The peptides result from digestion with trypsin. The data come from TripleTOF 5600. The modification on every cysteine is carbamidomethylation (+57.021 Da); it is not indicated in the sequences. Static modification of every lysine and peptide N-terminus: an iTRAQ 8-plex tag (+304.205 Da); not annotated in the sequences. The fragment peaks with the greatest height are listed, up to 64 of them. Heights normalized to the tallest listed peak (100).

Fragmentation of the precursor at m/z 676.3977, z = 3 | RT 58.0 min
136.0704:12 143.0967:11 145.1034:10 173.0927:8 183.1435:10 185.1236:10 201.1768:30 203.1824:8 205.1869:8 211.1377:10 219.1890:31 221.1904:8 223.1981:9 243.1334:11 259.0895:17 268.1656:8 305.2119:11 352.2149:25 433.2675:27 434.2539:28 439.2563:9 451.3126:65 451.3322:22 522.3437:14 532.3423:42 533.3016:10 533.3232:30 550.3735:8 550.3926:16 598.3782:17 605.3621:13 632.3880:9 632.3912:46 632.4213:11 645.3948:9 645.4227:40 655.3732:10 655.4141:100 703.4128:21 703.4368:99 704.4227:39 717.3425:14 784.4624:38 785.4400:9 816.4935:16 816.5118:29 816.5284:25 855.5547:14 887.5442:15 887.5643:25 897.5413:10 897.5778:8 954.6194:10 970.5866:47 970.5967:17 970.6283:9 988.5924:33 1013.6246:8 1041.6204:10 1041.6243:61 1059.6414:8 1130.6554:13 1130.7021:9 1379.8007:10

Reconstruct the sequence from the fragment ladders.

The neutral mass of the precursor (m/z 676.3977, 3+) is 2026.171 Da.

The y series goes from the C-terminus, and its starting value is water plus a proton (19.018):
y1 451.3126: +432.2948 = K(+304.21)
y2 598.3782: +147.0656 = F
y3 655.4141: +57.0359 = G
y4 784.4624: +129.0483 = E
y5 897.5413: +113.0789 = L/I
From the last y ion to the intact peptide (MH+): 1129.64 = a stretch that the mass alone does not identify

b-ion ladder, read starting at the N-terminus, from a single proton (1.007):
b1 434.2539: +433.2466 = E with the terminal +304.21
b2 533.3232: +99.0693 = V
b3 632.3912: +99.0680 = V
b4 703.4368: +71.0456 = A
b5 816.5118: +113.0750 = L/I
b6 887.5442: +71.0324 = A
b7 988.5924: +101.0482 = T
b8 1059.6414: +71.0490 = A

Across the two ladders, b 1059.6414 to the complement of y 897.5413: 71.00 = A

The peptide EVVAIATAALEGFK is the match, with a theoretical mass of 2026.192 Da. Caveat: nothing in these steps tells L from I.

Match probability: 99%
Ion assignments:
mz,ion
173.0927,int(AT)
243.1334,int(LE)
305.2119,intact tag
434.2539,b1
451.3126,y1
533.3232,b2
598.3782,y2
632.3912,b3
655.4141,y3
703.4368,b4
784.4624,y4
816.5118,b5
887.5442,b6
897.5413,y5
970.5866,b7-H2O
988.5924,b7
1041.6243,b8-H2O
1059.6414,b8
1130.6554,b9